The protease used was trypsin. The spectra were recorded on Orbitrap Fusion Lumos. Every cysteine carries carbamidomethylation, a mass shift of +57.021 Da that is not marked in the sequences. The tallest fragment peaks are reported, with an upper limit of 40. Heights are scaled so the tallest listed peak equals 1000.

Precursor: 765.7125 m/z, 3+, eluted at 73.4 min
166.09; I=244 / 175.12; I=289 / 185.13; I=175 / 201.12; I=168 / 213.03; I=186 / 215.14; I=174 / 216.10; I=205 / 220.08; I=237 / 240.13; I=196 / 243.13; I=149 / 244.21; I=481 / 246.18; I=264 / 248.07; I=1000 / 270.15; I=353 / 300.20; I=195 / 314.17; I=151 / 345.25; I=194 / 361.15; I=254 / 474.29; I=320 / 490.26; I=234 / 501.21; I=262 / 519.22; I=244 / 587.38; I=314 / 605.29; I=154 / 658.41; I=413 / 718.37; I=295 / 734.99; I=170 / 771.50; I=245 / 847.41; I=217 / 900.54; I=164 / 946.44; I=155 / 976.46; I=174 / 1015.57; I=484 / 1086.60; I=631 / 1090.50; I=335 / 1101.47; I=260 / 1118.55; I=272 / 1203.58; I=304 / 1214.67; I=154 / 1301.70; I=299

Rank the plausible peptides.
1. SCLSAITNM[+15.9949]SQADELAIEVVK | 99%

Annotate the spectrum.
185.13 int. AI; 201.12 int. LS; 215.14 int. IT; 216.10 int. TN; 220.08 a2; 243.13 int. EL; 246.18 y2; 248.07 b2; 314.17 int. ELA; 345.25 y3; 361.15 b3; 474.29 y4; 501.21 b5-H2O; 519.22 b5; 587.38 y5; 658.41 y6; 771.50 y7; 900.54 y8; 1015.57 y9; 1086.60 y10; 1214.67 y11; 1301.70 y12

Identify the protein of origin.
Uncharacterized protein (EHI_068510, C4LU42), residues 402 to 422.

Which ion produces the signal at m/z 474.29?
mz=474.29; ion=y4; description=the last 4 residues (EVVK), charge 1+